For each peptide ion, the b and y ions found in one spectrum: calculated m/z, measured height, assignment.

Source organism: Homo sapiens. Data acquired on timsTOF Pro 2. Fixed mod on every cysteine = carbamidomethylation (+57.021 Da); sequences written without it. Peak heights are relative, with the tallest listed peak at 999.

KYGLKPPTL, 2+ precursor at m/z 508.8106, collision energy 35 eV
[
m/z 233.15 I 132 (y2)
m/z 292.17 I 323 (b2)
m/z 330.20 I 315 (y3)
m/z 349.19 I 225 (b3)
m/z 427.26 I 999 (y4)
m/z 462.27 I 417 (b4)
m/z 555.35 I 353 (y5)
m/z 590.37 I 315 (b5)
m/z 668.43 I 391 (y6)
m/z 687.42 I 306 (b6)
m/z 725.46 I 421 (y7)
m/z 784.47 I 366 (b7)
m/z 888.52 I 557 (y8)
]

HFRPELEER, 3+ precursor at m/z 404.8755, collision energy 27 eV
[
m/z 285.13 I 122 (b2)
m/z 304.16 I 181 (y2)
m/z 334.17 I 290 (b5++)
m/z 386.70 I 147 (y6++)
m/z 390.71 I 129 (b6++)
m/z 433.20 I 95 (y3)
m/z 441.24 I 125 (b3)
m/z 455.23 I 120 (b7++)
m/z 464.75 I 140 (y7++)
m/z 519.75 I 137 (b8++)
m/z 538.28 I 999 (y8++)
m/z 538.29 I 69 (b4)
m/z 546.29 I 190 (y4)
m/z 667.33 I 134 (b5)
m/z 675.33 I 129 (y5)
m/z 772.38 I 205 (y6)
m/z 780.42 I 115 (b6)
m/z 909.46 I 139 (b7)
]

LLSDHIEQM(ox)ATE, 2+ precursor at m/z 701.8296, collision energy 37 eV
[
m/z 249.11 I 752 (y2)
m/z 467.18 I 999 (y4)
m/z 566.29 I 618 (b5)
m/z 595.24 I 517 (y5)
m/z 679.38 I 606 (b6)
m/z 808.42 I 730 (b7)
m/z 837.37 I 550 (y7)
m/z 936.48 I 573 (b8)
m/z 1083.51 I 752 (b9)
m/z 1154.55 I 662 (b10)
]

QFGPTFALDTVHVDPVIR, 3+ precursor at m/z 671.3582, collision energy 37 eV
[
m/z 276.13 I 241 (b2)
m/z 333.16 I 367 (b3)
m/z 418.24 I 562 (y7++)
m/z 484.32 I 969 (y4)
m/z 518.30 I 427 (y9++)
m/z 531.26 I 442 (b5)
m/z 575.81 I 306 (y10++)
m/z 599.35 I 231 (y5)
m/z 632.36 I 467 (y11++)
m/z 667.88 I 527 (y12++)
m/z 698.42 I 351 (y6)
m/z 741.41 I 452 (y13++)
m/z 791.93 I 999 (y14++)
m/z 835.48 I 291 (y7)
m/z 840.46 I 517 (y15++)
m/z 868.97 I 874 (y16++)
m/z 934.55 I 442 (y8)
m/z 942.50 I 341 (y17++)
m/z 1035.59 I 422 (y9)
m/z 1150.62 I 291 (y10)
m/z 1334.74 I 141 (y12)
]

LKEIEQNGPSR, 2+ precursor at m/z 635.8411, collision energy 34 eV
[
m/z 530.27 I 753 (y5)
m/z 658.33 I 938 (y6)
m/z 787.37 I 722 (y7)
m/z 900.45 I 661 (y8)
m/z 1029.50 I 999 (y9)
]

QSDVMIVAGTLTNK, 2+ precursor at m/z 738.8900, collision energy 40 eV
[
m/z 261.16 I 124 (y2)
m/z 331.12 I 326 (b3)
m/z 362.20 I 626 (y3)
m/z 430.19 I 212 (b4)
m/z 475.29 I 600 (y4)
m/z 561.23 I 626 (b5)
m/z 633.36 I 310 (y6)
m/z 674.32 I 274 (b6)
m/z 704.39 I 807 (y7)
m/z 773.39 I 316 (b7)
m/z 803.46 I 999 (y8)
m/z 844.42 I 383 (b8)
m/z 916.55 I 135 (y9)
m/z 1047.59 I 414 (y10)
m/z 1146.66 I 197 (y11)
m/z 1261.68 I 243 (y12)
m/z 1348.71 I 197 (y13)
]

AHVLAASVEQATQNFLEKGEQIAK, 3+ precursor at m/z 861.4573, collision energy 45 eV
[
m/z 209.10 I 742 (b2)
m/z 308.17 I 918 (b3)
m/z 331.23 I 338 (y3)
m/z 421.26 I 470 (b4)
m/z 439.74 I 999 (b9++)
m/z 492.29 I 323 (b5)
m/z 503.77 I 463 (b10++)
m/z 508.29 I 691 (y9++)
m/z 539.29 I 595 (b11++)
m/z 563.33 I 264 (b6)
m/z 589.81 I 411 (b12++)
m/z 645.36 I 367 (y6)
m/z 650.36 I 632 (b7)
m/z 710.86 I 353 (b14++)
m/z 749.43 I 309 (b8)
m/z 753.40 I 323 (y13++)
m/z 773.45 I 272 (y7)
m/z 788.92 I 66 (y14++)
m/z 852.95 I 676 (y15++)
m/z 878.47 I 264 (b9)
m/z 902.49 I 213 (y8)
m/z 917.47 I 441 (y16++)
m/z 967.00 I 859 (y17++)
m/z 1006.53 I 66 (b10)
m/z 1010.52 I 624 (y18++)
m/z 1015.58 I 330 (y9)
m/z 1046.04 I 558 (y19++)
m/z 1062.54 I 455 (b20++)
m/z 1081.56 I 588 (y20++)
m/z 1138.10 I 492 (y21++)
m/z 1162.65 I 323 (y10)
m/z 1178.62 I 617 (b12)
m/z 1187.63 I 397 (y22++)
m/z 1276.69 I 66 (y11)
m/z 1306.68 I 433 (b13)
m/z 1420.72 I 382 (b14)
m/z 1576.83 I 257 (y14)
]